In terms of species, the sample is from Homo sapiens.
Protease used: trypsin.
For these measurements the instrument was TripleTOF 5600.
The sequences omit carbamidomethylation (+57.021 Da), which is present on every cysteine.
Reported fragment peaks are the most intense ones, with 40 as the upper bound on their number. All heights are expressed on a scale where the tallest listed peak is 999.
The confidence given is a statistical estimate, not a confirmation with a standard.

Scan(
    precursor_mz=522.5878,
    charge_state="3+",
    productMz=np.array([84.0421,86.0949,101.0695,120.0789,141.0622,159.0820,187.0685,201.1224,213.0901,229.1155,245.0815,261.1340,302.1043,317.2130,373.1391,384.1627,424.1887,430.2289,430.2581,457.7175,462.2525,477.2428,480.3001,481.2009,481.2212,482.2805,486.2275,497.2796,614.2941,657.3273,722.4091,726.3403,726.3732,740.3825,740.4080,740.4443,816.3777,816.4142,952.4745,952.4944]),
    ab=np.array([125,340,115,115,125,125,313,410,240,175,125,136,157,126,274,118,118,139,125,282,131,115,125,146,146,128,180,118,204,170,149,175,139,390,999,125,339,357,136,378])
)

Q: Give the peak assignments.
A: 317.2130 -> y3 +GLK | 480.3001 -> y4 +Y | 740.4080 -> y6 +PY | 952.4745 -> y8 +PD | 187.0685 -> b2 +AD | 373.1391 -> b4 +EG | 486.2275 -> b5 +I | 614.2941 -> b6 +Q | 159.0820 -> a2 | 302.1043 -> internal DEG | 384.1627 -> internal YYG | 424.1887 -> internal PYY | 481.2212 -> internal PYYG | 86.0949 -> imm L/I | 101.0695 -> imm Q

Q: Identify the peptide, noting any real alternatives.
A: ADEGIQPDPYYGLK
ID confidence: confident, 99%

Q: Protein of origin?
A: Cell migration-inducing and hyaluronan-binding protein (CEMIP, Q8WUJ3), residues 128 to 141.

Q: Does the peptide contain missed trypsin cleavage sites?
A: No, none.

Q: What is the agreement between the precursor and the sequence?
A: Compared with the calculated m/z (522.5876), the error amounts to +0.4 ppm.

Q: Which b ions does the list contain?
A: b2, b4, b5 and b6.